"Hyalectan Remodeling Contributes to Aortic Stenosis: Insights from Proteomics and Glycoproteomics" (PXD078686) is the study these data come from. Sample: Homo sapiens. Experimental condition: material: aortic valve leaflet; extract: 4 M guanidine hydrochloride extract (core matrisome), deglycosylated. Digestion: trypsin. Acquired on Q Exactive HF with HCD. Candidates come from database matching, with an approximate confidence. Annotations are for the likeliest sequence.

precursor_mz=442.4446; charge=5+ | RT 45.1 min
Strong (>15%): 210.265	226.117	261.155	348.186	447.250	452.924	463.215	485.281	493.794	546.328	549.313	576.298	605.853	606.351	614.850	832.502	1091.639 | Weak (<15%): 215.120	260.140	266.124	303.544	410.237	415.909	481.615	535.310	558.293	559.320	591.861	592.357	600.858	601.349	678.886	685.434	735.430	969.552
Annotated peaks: y2 = 261.155, y3 = 348.186, y4 = 463.215, y5 = 576.298, b2 = 260.140, b10 = 1091.639, b10²⁺ = 546.328, b11²⁺ = 614.850, b11³⁺ = 410.237, b12²⁺ = 678.886, b12³⁺ = 452.924, b13²⁺ = 735.430, y5-H2O = 558.293, b11-H2O²⁺ = 605.853, b11-NH3²⁺ = 606.351, internal HQ = 266.124
Best candidate: KMPPRVPTAIHQLYLDSNK, probability 0.99
Mods: none
Chemical formula: C99H162N28O27S
Calculated monoisotopic mass: 2207.1885 Da
Mass error: -0.8 ppm
Explained intensity: 55%
Cleavages seen: 9 of 18
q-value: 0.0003
Neutral mass: 2207.187 Da
Residues whose order the peaks leave open: K1-M2, P3-I10, N18-K19